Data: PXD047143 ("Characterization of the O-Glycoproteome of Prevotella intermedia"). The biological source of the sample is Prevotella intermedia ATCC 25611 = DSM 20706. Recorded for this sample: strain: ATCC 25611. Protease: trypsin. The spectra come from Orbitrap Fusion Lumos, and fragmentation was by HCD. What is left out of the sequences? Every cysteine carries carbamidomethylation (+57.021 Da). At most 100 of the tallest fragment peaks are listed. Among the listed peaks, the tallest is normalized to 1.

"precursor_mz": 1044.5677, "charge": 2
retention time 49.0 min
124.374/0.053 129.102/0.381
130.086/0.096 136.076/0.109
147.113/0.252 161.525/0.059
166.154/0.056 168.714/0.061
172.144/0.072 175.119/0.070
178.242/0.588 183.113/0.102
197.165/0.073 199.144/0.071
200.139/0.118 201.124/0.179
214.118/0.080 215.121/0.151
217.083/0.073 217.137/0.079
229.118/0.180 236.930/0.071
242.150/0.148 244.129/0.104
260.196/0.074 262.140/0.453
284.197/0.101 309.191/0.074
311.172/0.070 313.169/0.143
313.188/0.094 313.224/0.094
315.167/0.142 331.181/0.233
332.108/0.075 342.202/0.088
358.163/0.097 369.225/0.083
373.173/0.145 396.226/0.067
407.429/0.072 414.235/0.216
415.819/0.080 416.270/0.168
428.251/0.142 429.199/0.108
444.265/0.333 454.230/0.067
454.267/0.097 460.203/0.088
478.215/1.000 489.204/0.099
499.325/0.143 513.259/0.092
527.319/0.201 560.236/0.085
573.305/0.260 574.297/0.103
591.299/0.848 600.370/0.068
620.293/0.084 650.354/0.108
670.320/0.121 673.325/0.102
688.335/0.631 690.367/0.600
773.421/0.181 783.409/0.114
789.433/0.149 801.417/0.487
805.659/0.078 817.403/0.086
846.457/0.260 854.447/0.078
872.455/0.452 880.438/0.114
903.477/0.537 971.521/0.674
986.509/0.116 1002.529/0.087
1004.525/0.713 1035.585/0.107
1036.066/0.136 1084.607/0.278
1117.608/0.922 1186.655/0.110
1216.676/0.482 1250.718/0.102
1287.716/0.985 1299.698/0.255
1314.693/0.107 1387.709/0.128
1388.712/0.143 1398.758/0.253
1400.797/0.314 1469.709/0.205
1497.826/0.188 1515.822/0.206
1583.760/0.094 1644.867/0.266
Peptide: KAMLEDIAVLTGGVVISEDK
Match probability: 99%
Mods: none
Precursor mass error: +1.2 ppm
Matched intensity: 75%
Precursor neutral mass: 2087.121 Da
Order not shown by the fragments: K1-A2, S17-E18
Marked peaks:
y1-H2O+ 129.10
y1-NH3+ 130.09
y1+ 147.11
a2+ 172.14
b2-NH3+ 183.11
internal-VV 199.14
b2+ 200.14
internal-IS 201.12
internal-GGV 214.12
internal-SE 217.08
internal-DI 229.12
y2-H2O+ 244.13
y2+ 262.14
internal-IAV 284.20
b3-H2O+ 313.17
internal-GGVV 313.19
internal-TGGV 315.17
b3+ 331.18
internal-SED 332.11
internal-LED 358.16
y3-H2O+ 373.17
a4+ 416.27
internal-EDIA 429.20
b4+ 444.27
y4-H2O+ 460.20
y4+ 478.22
internal-MLED 489.20
b5+ 573.31
y5+ 591.30
b13++ 650.35
b6-H2O+ 670.32
b6+ 688.34
y6+ 690.37
a7+ 773.42
b7-H2O+ 783.41
y7+ 789.43
b7+ 801.42
y8+ 846.46
b8-H2O+ 854.45
b8+ 872.46
y9+ 903.48
b9+ 971.52
y10-H2O+ 986.51
y10+ 1004.53
b10+ 1084.61
y11+ 1117.61
y12+ 1216.68
y13+ 1287.72
b13+ 1299.70
b14+ 1398.76
y14+ 1400.80
b15+ 1497.83
y15+ 1515.82
y16+ 1644.87